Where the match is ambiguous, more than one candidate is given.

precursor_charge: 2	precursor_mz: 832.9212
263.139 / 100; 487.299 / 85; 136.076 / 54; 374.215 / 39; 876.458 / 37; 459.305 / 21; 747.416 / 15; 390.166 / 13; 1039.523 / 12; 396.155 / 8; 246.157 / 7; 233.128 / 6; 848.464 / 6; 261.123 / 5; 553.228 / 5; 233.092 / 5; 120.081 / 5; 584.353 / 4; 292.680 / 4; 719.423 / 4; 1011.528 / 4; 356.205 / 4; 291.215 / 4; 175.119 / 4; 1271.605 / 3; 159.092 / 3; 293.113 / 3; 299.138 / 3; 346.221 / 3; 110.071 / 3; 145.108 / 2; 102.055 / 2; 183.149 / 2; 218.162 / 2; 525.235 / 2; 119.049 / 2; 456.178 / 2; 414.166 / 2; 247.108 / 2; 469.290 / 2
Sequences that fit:
1) [iTRAQ4plex]-TQLPYEYYSLPF: 99%
Mods: an iTRAQ 4-plex tag on the N-terminus | Monoisotopic mass: 1663.8256 Da | Error: +1.4 ppm | Bond coverage: 8 of 11 | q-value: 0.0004 | From protein: Transmembrane 9 superfamily member 4 (Tm9sf4, Q8BH24) | Residues: 52-63 | Organism: Mus musculus | Observed mass: 1663.828 Da
Fragment assignments: 263.139 [y2], 487.299 [b3], 136.076 [imm(Y)], 374.215 [b2], 876.458 [b6], 459.305 [a3], 747.416 [b5], 390.166 [internal PYE], 1039.523 [b7], 396.155 [internal YYS-H2O], 246.157 [b1], 233.128 [internal PY-CO], 848.464 [a6], 261.123 [internal PY], 553.228 [internal PYEY], 120.081 [imm(F)], 584.353 [b4], 719.423 [a5], 1011.528 [a7], 356.205 [b2-H2O], 1271.605 [b9-H2O], 293.113 [internal YE], 346.221 [a2], 145.108 [whole tag], 102.055 [imm(E)], 218.162 [a1], 456.178 [internal YEY], 414.166 [internal YYS], 469.290 [b3-H2O]

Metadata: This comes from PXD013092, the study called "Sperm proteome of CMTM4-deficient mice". The sample is from Mus musculus. Sample conditions: material: sperm; itraq mix: Cmtm4 knockout and wild type. The sample was digested using trypsin. The data come from Q Exactive.